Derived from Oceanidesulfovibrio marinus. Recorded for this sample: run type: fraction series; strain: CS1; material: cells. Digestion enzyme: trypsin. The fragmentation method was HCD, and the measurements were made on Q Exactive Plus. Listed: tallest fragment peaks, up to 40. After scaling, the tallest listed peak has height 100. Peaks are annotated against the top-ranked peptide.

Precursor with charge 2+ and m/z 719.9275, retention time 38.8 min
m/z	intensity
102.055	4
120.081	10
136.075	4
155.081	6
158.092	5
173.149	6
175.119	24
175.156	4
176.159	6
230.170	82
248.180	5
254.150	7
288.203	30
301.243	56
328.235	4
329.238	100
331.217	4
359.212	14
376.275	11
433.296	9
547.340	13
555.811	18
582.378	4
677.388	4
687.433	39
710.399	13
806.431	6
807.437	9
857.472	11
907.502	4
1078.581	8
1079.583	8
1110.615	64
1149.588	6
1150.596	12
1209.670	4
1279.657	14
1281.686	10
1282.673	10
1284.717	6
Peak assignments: 329.238 (b1) | 230.170 (cleaved tag) | 1110.615 (y8) | 301.243 (a1) | 555.811 (y8²⁺) | 710.399 (y4) | 547.340 (y3) | 376.275 (y1) | 857.472 (y5) | 120.081 (imm F) | 433.296 (y2) | 254.150 (internal PGV) | 155.081 (internal PG) | 582.378 (b4) | 136.075 (imm Y)
Peptide call: [+229.1629]-VPGVFYNGK[+229.1629]
Match confidence: very strong, 99%
PTMs: a TMT 6/10/11-plex tag on the N-terminus and a TMT 6/10/11-plex tag on K9
Chemical formula: C63[13C]8H109N13[15N]2O16
Mass error: +1.3 ppm
Backbone bonds with an ion: 6 of 8